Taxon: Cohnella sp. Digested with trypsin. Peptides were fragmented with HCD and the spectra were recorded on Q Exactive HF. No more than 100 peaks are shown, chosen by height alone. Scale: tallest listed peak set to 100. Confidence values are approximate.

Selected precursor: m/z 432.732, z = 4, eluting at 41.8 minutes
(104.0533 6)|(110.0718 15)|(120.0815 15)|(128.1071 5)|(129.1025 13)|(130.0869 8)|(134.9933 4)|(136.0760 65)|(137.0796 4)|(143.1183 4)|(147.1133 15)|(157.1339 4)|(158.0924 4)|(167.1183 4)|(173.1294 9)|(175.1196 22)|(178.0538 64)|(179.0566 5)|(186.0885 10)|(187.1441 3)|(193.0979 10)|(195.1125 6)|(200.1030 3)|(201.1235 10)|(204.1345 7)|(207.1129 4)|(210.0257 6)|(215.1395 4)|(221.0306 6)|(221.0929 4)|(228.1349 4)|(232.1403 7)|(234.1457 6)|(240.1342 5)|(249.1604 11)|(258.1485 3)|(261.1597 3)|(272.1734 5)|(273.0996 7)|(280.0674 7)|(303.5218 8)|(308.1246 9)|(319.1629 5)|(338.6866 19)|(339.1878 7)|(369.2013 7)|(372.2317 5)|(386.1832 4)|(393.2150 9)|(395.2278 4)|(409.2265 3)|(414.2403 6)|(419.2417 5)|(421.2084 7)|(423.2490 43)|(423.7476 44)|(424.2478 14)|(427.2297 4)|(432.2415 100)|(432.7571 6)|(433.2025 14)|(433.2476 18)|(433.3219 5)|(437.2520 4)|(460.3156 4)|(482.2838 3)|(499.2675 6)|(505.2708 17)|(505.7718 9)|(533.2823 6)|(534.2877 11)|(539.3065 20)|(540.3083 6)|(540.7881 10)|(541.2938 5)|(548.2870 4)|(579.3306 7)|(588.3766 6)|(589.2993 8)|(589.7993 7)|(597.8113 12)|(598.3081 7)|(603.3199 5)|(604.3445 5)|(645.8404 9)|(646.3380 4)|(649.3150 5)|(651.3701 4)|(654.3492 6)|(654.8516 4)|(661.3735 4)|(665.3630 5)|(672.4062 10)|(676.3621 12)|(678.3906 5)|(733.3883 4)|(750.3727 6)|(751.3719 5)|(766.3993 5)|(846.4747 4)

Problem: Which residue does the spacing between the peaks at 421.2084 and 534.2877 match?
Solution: Delta = 113.0793; match: leucine or isoleucine (L/I) (residue mass 113.0841).

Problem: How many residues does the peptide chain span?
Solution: The peptide is 16 residues long.

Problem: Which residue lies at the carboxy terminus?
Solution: It is arginine (R).

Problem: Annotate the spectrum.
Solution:
175.1196: y1
232.1403: y2
369.2013: y3
482.2838: y4
539.3065: y5
676.3621: y6
338.6866: y6 2+
395.2278: y7 2+
846.4747: y8
505.2708: y9 2+
540.7881: y10 2+
597.8113: y11 2+
654.3492: y12 2+
201.1235: b2
258.1485: b3
421.2084: b4
534.2877: b5
158.0924: y1-NH3
589.2993: y11-NH3 2+
645.8404: y12-NH3 2+
240.1342: b3-H2O
173.1294: a2
393.2150: a4
308.1246: internal-SGY
110.0718: Imm-H
136.0760: Imm-Y
137.0796: Imm-Y isotope
339.1878: y6 2+ isotope
505.7718: y9 2+ isotope
540.3083: y5 isotope
541.2938: y10 2+ isotope
589.7993: y11-NH3 2+ isotope
598.3081: y11 2+ isotope
646.3380: y12-NH3 2+ isotope
654.8516: y12 2+ isotope

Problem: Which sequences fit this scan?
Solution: ISGYINAYGLHGIHGR
Chance of being right: 99%

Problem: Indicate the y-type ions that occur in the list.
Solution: y1, y2, y3, y4, y5, y6, y7, y8, y9, y10, y11 and y12.

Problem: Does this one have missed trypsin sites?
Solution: None were missed.